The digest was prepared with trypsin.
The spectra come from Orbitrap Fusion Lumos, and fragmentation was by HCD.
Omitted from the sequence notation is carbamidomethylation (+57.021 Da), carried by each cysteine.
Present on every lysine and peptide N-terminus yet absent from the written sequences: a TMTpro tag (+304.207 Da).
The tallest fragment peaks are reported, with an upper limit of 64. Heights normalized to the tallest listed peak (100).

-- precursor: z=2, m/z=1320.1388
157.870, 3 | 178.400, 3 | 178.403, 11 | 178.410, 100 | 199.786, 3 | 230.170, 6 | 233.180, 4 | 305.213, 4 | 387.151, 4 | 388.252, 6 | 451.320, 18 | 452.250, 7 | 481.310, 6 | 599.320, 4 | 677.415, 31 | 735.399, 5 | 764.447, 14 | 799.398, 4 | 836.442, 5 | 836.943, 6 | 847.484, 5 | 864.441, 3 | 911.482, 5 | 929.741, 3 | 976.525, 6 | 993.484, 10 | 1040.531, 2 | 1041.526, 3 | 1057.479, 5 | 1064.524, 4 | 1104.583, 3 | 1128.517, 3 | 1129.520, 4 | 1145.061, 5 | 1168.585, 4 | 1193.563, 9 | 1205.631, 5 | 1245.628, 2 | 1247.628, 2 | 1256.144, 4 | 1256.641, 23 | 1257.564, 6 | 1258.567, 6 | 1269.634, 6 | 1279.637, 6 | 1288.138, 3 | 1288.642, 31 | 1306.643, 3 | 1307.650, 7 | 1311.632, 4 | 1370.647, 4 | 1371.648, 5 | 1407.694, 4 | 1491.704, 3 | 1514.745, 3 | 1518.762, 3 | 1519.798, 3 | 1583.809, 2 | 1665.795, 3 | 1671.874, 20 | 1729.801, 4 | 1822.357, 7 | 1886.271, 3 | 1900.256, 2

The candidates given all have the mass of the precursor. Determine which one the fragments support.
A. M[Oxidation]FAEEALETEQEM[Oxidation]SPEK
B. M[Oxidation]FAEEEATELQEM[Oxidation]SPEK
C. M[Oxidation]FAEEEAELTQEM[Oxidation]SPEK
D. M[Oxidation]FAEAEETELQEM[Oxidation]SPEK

The answer is C. Count the b and y ions that match: 9 for A, 11 for B, 14 for C and 10 for D.

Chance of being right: 0.99
Identified fragments: 451.320 (y1 +K); 677.415 (y3 +PE); 764.447 (y4 +S); 911.482 (y5 +M[Oxidation]); 1040.531 (y6 +E); 1168.585 (y7 +Q); 1269.634 (y8 +T); 452.250 (b1 +M[Oxidation]); 599.320 (b2 +F); 799.398 (b4 +AE); 1057.479 (b6 +EE); 1128.517 (b7 +A); 1257.564 (b8 +E); 1370.647 (b9 +L); 847.484 (y5-CH4SO); 976.525 (y6-CH4SO); 1104.583 (y7-CH4SO); 1205.631 (y8-CH4SO); 735.399 (b4-CH4SO); 864.441 (b5-CH4SO); 993.484 (b6-CH4SO); 1064.524 (b7-CH4SO); 1193.563 (b8-CH4SO); 1306.643 (b9-CH4SO); 1407.694 (b10-CH4SO); 1288.138 (parent-CH4SO(2+)); 1311.632 (parent-NH3(2+)); 305.213 (intact tag); 1041.526 (y6 iso1); 1129.520 (b7 iso1); 1258.567 (b8 iso1); 1371.648 (b9 iso1)